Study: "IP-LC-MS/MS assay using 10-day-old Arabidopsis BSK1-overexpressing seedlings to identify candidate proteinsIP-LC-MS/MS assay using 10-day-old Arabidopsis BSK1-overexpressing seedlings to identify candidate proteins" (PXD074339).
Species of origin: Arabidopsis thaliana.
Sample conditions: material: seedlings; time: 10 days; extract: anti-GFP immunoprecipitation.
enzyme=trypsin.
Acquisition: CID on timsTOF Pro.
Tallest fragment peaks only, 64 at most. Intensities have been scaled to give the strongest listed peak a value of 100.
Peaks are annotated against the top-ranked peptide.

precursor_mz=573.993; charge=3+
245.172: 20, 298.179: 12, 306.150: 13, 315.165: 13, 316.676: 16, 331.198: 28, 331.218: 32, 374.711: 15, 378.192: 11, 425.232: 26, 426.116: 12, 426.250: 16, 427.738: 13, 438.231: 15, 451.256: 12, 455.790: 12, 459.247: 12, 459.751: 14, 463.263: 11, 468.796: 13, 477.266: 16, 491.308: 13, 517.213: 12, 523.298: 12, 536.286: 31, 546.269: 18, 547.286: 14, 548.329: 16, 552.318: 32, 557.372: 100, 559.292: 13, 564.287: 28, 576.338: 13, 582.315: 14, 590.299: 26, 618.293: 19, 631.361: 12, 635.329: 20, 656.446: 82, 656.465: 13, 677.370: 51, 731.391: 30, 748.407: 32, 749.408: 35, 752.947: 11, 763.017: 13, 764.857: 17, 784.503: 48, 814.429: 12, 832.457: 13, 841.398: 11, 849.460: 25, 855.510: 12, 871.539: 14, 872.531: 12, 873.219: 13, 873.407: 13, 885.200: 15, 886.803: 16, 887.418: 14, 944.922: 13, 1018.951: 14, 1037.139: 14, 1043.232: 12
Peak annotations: y5 557.37; y6 656.45; b6 677.37; y7 784.50; b7 748.41; a5 536.29; b7-NH3 731.39; y3 331.20; b5 564.29; b8²⁺ 425.23; b8 849.46; b5-H2O 546.27; b7²⁺ 374.71; b11²⁺ 582.32; y8 871.54; b9-H2O²⁺ 459.75; internal-LSP 298.18; y14²⁺ 752.95
Call: (cam)-TGGKYLATSQVLLSPK
Estimated confidence: 35%
Next best: TGGK(cam)YLATSQVLLSPK, 30%